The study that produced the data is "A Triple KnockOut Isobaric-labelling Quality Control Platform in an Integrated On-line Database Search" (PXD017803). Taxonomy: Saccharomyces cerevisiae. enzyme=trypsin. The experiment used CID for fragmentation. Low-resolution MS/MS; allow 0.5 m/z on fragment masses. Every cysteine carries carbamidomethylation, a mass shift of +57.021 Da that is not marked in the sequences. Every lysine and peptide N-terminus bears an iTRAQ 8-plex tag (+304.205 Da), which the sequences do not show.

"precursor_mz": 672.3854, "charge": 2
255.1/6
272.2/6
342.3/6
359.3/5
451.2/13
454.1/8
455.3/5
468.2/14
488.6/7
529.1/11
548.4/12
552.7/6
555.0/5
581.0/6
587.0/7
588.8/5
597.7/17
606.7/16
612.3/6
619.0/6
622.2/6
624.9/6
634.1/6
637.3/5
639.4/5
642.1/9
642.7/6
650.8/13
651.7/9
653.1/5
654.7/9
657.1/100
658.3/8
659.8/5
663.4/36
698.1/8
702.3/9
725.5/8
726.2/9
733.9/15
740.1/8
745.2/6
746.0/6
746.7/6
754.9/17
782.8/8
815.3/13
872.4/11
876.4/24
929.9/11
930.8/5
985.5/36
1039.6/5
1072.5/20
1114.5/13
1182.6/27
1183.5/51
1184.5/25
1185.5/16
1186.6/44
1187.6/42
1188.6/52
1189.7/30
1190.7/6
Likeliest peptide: YSFIGISPR (very high)
Mods: only the fixed ones
Formula: C56[13C]7H98N15[15N]O16
Theoretical neutral mass: 1342.7552 Da
Error: +0.8 ppm
Intensity explained: 21%
Backbone bonds with an ion: 6 of 8
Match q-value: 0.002
From protein: Anthranilate synthase component 1 (TRP2, P00899)
Organism: Saccharomyces cerevisiae
Observed mass: 1342.756 Da
What each peak is:
255.1	y2-NH3
272.2	y2
359.3	y3
454.1	y4-H2O
468.2	b1
529.1	y5
663.4	prec-H2O 2+
702.3	b3
815.3	b4
872.4	b5
876.4	y8
985.5	b6
1072.5	b7